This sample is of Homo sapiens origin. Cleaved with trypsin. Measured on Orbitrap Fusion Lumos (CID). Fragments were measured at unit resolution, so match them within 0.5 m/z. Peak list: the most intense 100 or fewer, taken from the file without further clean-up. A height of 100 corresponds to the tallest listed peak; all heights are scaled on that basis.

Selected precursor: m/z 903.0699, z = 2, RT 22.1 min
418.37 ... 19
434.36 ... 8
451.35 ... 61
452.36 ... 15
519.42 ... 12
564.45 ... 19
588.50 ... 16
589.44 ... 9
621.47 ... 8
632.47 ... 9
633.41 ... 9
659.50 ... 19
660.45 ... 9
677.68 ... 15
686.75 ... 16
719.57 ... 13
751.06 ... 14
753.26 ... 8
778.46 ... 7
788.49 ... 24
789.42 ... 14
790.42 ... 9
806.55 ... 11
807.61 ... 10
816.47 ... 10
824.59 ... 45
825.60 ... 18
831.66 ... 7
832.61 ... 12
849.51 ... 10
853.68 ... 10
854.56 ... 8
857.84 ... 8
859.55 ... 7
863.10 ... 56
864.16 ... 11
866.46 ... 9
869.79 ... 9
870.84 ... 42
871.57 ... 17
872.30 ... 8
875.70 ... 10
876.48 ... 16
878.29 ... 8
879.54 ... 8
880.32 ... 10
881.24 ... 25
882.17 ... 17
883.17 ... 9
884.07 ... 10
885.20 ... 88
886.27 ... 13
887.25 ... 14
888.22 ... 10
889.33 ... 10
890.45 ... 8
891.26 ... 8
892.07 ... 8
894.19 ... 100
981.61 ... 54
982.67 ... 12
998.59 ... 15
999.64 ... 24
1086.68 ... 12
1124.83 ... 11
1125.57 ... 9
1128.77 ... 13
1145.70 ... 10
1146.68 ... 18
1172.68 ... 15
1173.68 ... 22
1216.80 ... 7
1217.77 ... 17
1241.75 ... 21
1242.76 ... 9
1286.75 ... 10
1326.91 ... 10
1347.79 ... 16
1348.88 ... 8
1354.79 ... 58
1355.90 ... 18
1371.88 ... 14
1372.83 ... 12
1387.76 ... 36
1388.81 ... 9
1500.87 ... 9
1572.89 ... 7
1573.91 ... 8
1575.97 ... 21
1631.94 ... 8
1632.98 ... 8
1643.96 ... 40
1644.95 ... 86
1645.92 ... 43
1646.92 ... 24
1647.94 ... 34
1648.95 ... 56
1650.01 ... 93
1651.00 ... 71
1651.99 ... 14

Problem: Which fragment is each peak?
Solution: 434.36: b1, 451.35: y1, 452.36: y1 isotope, 564.45: y2, 621.47: b5^2, 659.50: y3-H2O, 824.59: y4, 825.60: y4 isotope, 849.51: b2-NH3, 866.46: b2, 894.19: prec-H2O^2, 981.61: b3, 982.67: b3 isotope, 1128.77: b4, 1241.75: b5, 1242.76: b5 isotope, 1354.79: b6, 1355.90: b6 isotope, 1371.88: y6, 1372.83: y6 isotope

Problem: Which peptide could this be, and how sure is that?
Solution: [+304.2071]-EK[+304.2071]DFLLK[+304.2071] (probable)

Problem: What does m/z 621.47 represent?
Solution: Ion: b5^2. m/z: 621.47. Corresponds to the first 5 residues (EKDFL), charge 2+.

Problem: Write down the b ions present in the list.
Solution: b1, b2, b3, b4, b5 and b6.

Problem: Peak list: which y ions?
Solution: y1, y2, y4 and y6.

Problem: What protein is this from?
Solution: Alpha-taxilin (TXLNA, P40222), residues 358 to 364.